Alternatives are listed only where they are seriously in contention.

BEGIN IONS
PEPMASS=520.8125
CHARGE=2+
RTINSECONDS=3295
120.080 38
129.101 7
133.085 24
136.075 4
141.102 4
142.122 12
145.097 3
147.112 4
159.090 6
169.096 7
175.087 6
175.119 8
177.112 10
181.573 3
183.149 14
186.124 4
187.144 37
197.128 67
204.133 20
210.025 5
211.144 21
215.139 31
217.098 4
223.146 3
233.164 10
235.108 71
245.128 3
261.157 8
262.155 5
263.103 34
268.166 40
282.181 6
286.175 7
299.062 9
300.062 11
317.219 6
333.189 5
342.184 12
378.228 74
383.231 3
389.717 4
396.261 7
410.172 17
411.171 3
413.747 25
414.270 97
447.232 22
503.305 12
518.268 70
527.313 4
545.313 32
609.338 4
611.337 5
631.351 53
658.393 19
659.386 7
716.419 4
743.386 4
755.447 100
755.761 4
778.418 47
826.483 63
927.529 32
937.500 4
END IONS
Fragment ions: y1-H2O 129.101; int AP-CO 141.102; y1 147.112; int AP 169.096; int PL-CO 183.149; y2-H2O 186.124; a2 187.144; b2-H2O 197.128; y2 204.133; int PL 211.144; b2 215.139; b3-H2O 268.166; int APL 282.181; b3 286.175; y3 317.219; int PLM 342.184; y7²⁺ 378.228; b4 383.231; y4-H2O 396.261; y8²⁺ 413.747; y4 414.270; y5 545.313; b6-H2O 609.338; y6 658.393; y7 755.447; y8 826.483; y9 927.529
Likeliest peptide: ITAPLMPLGK (confident, 99%)
Modifications: none
Molecular formula: C48H85N11O12S
Calculated mass: 1039.6100 Da
Precursor error: +0.4 ppm
Share of listed intensity explained: 58%
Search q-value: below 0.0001
Protein: Laminin subunit gamma-2 (LAMC2, Q13753)
Species: Homo sapiens
Neutral mass: 1039.610 Da
Stretches of unproven order: none

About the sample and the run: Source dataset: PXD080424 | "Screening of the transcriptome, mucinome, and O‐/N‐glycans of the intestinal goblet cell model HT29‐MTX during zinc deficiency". The sample under study is from Homo sapiens. Proteins were subjected to digestion with trypsin. Fragmentation by HCD; spectra measured on Orbitrap Eclipse.